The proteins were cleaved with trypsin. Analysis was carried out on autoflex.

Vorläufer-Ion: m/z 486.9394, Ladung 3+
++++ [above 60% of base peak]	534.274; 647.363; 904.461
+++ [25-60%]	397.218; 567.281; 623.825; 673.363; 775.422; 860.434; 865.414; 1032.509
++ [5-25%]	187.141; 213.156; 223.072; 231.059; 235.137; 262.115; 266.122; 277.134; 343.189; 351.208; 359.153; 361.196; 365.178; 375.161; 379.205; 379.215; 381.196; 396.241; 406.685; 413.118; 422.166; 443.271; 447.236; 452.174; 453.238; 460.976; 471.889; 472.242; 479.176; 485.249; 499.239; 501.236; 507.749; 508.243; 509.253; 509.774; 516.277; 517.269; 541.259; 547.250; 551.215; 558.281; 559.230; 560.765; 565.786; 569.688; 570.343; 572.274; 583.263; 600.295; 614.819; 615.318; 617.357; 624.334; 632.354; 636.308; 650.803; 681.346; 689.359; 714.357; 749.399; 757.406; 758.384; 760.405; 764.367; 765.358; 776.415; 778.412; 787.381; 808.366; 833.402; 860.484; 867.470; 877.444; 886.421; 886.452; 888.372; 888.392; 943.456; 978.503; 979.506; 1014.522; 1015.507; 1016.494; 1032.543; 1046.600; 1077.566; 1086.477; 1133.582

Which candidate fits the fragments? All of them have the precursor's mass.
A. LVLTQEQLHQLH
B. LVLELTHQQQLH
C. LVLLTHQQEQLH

Option A. Matching b and y ions: 11 for A, 6 for B and 6 for C.

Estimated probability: 0.99
Annotated peaks: b2 213.156, internal TQE 359.153, y3-H2O 379.205, y3 397.218, internal LTQE 472.242, y8-NH3 2+ 508.243, y4 534.274, y9-H2O 2+ 558.281, y9 2+ 567.281, y10-H2O 2+ 614.819, y10-NH3 2+ 615.318, y10 2+ 623.825, y5 647.363, y11 2+ 673.363, y6-NH3 758.384, y6 775.422, y7-H2O 886.452, y7 904.461, y8-H2O 1014.522, y8-NH3 1015.507, y8 1032.509, y9 1133.582